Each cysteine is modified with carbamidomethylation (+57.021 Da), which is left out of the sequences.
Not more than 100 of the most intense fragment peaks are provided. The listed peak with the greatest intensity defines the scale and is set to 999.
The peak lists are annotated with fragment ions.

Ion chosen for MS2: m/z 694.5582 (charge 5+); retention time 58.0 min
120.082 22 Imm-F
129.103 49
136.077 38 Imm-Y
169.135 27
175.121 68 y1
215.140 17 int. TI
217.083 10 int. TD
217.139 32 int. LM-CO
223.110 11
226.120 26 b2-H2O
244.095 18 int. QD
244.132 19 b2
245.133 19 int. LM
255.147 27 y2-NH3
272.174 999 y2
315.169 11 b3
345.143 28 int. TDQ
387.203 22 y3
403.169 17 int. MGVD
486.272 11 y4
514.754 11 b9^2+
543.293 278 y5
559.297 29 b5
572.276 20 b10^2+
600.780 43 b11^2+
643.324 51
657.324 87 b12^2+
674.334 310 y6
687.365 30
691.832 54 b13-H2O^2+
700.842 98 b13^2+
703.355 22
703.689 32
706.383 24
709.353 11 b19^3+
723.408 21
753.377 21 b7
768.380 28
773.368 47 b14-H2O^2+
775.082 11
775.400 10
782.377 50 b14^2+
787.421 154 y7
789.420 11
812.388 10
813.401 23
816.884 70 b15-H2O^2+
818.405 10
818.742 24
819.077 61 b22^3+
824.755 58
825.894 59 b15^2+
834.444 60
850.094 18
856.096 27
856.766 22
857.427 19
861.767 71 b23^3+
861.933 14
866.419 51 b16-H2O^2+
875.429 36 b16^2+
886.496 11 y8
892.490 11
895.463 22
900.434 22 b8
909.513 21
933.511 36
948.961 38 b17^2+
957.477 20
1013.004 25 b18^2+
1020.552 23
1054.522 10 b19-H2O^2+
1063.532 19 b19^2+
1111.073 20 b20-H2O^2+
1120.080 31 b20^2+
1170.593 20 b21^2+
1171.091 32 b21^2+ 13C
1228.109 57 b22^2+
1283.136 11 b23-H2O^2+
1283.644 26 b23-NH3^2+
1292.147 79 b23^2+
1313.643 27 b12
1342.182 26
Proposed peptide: DKALMGHFQDGLSYSVFKTITDQVLMGVDPR
Estimated confidence: 99%
Molecular formula: C154H242N40O47S2 | Calculated mass: 3467.7217 Da | Intensity explained: 81% | Bond coverage: 27 of 30 | Species: Homo sapiens | Measured neutral mass: 3467.755 Da | Order not shown by the fragments: D1-K2, L4-M5, G6-H7

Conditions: Derived from Homo sapiens. Protein cleavage by trypsin. MS2 fragmentation method: HCD.